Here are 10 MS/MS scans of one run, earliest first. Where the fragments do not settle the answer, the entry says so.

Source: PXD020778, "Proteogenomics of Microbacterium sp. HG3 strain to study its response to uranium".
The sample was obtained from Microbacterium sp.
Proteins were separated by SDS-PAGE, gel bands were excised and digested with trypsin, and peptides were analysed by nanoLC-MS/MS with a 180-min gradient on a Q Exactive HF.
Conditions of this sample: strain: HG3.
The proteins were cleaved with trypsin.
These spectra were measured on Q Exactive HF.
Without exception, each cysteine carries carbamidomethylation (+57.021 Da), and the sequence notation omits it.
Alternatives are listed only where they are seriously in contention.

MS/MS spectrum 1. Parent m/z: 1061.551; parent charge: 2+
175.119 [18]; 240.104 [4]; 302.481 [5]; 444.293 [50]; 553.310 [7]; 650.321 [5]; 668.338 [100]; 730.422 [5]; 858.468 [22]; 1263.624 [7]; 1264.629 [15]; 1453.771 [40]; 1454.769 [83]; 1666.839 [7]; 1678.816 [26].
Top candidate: DALRPDPALAGADEGLDLGVR isolated at M+1 [0.90]
Annotation:
m/z 175.119: y1
m/z 444.293: y4
m/z 553.310: b5
m/z 650.321: b6-H2O
m/z 668.338: b6
m/z 858.468: y8
m/z 1263.624: b13
m/z 1264.629: b13 isotope
m/z 1453.771: y15
m/z 1454.769: y15 isotope

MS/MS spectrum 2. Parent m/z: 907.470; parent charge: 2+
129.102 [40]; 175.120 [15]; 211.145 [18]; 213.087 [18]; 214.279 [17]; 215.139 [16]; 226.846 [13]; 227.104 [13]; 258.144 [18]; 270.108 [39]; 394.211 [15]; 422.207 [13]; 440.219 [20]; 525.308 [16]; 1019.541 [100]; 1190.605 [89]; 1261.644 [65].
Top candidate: LGGPDLAGNPTLFDAVQ(deam)K [0.50]
Annotation:
m/z 129.102: y1-H2O
m/z 213.087: internal-PD
m/z 215.139: internal-TL
m/z 258.144: y2-H2O
m/z 270.108: internal-GPD
m/z 422.207: b5-H2O
m/z 440.219: b5
m/z 1019.541: y9
m/z 1190.605: y11
m/z 1261.644: y12

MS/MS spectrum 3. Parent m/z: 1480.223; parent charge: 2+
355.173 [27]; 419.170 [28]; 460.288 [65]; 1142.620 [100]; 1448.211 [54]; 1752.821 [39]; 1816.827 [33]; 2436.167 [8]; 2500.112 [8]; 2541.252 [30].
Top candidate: RM(ox)DSLLTSTYSSETLDGVLSPNDTLAR isolated at M+1 [0.30]; else RM(ox)DSILTSTYSSETLDGVLSPNDTLAR isolated at M+1 [0.30]
Annotation (first sequence):
m/z 355.173: b3-CH4SO
m/z 419.170: b3
m/z 460.288: y4
m/z 1142.620: y11
m/z 1752.821: b16-CH4SO
m/z 1816.827: b16
m/z 2436.167: y23-NH3

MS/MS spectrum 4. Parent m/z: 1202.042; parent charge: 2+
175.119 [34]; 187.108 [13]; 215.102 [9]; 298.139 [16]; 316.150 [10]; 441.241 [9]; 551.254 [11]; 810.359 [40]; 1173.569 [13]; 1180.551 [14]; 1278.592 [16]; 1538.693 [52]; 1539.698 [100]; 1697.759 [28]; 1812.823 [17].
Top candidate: DVTFQDGTPFNAEAVCVNFDR isolated at M+1 [0.70]; else DVTFQDGTPFN(deam)AEAVCVNFDR [0.20]
Annotation (first sequence):
m/z 175.119: y1
m/z 187.108: a2
m/z 215.102: b2
m/z 298.139: b3-H2O
m/z 316.150: b3
m/z 551.254: y4
m/z 810.359: y6
m/z 1180.551: y10
m/z 1538.693: y13
m/z 1539.698: y13 isotope

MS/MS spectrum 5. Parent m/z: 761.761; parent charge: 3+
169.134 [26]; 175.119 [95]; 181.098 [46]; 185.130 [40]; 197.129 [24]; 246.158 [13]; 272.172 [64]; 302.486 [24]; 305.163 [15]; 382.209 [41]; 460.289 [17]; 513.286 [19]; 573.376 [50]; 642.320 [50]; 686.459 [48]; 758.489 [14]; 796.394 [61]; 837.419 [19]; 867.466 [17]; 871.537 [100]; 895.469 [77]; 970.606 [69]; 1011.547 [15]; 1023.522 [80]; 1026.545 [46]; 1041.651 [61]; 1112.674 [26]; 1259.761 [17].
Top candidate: RLQDEPGVQFAAVNAIITLAR isolated at M+1 [0.99]
Annotation:
m/z 175.119: y1
m/z 185.130: internal-AI
m/z 246.158: y2
m/z 382.209: internal-PGVQ
m/z 460.289: y4
m/z 513.286: b4
m/z 573.376: y5
m/z 642.320: b5
m/z 686.459: y6
m/z 796.394: b7
m/z 867.466: a8
m/z 871.537: y8
m/z 895.469: b8
m/z 970.606: y9
m/z 1023.522: b9
m/z 1041.651: y10
m/z 1112.674: y11
m/z 1259.761: y12

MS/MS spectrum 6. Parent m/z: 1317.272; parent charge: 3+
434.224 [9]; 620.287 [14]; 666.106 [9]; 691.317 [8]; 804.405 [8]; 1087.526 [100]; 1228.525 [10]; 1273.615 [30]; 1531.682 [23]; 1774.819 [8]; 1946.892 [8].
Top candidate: SDLDAPVFLESDDEWLQRM(ox)LGQDDASDGVALPASDR [0.55]
Annotation:
m/z 1087.526: b10
m/z 1273.615: y13

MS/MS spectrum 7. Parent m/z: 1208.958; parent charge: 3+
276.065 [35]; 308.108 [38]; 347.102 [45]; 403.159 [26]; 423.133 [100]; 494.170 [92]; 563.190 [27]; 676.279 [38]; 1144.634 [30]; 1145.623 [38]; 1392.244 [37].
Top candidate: FCDAFSIPIVTLVDVPGYLPGTDQEWTGVIRR isolated at M+3 [0.60]
Annotation:
m/z 276.065: internal-CD
m/z 308.108: b2
m/z 347.102: internal-CDA
m/z 423.133: b3
m/z 494.170: b4
m/z 1144.634: y9

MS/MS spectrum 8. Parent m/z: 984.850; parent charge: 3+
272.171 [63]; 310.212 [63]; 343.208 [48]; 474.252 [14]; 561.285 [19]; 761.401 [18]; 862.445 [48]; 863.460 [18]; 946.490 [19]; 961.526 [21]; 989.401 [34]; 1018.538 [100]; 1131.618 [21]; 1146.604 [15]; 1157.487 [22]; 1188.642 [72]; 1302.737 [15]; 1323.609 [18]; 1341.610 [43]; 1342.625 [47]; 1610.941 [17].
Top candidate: SVGVCGEAGGDPALAPVLIGLGVTSLSMAPR isolated at M+1 [0.90]
Annotation:
m/z 272.171: y2
m/z 310.212: internal-PVL
m/z 343.208: y3
m/z 474.252: y4
m/z 561.285: y5
m/z 761.401: y7
m/z 862.445: y8
m/z 961.526: y9
m/z 989.401: b11
m/z 1018.538: y10
m/z 1131.618: y11
m/z 1157.487: b13
m/z 1188.642: y12
m/z 1323.609: b15-H2O
m/z 1341.610: b15
m/z 1342.625: b15 isotope
m/z 1610.941: y16

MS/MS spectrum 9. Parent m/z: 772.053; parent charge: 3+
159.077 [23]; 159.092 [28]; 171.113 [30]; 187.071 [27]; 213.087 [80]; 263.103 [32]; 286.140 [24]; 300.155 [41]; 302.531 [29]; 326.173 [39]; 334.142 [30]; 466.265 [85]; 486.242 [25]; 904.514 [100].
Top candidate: LGEWFGIDAFDASPDLITFAK isolated at M+1 [0.90]
Annotation:
m/z 159.077: internal-AS
m/z 159.092: imm W
m/z 171.113: b2
m/z 187.071: internal-GE
m/z 213.087: internal-PD
m/z 263.103: internal-FD
m/z 286.140: internal-GID
m/z 300.155: b3
m/z 326.173: internal-PDL
m/z 334.142: internal-DAF
m/z 466.265: y4
m/z 904.514: y8

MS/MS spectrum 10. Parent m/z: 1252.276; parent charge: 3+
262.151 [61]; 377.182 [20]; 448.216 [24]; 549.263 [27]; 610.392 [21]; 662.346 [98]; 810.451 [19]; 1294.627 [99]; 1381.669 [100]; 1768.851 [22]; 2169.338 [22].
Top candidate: ALVAAALAEAEGM(ox)ITDLDVDGDDVSPYDASVLTADSR isolated at M+2 [0.60]
Annotation:
m/z 262.151: y2
m/z 377.182: y3
m/z 448.216: y4
m/z 549.263: y5
m/z 610.392: b7
m/z 662.346: y6
m/z 1294.627: y12
m/z 1381.669: y13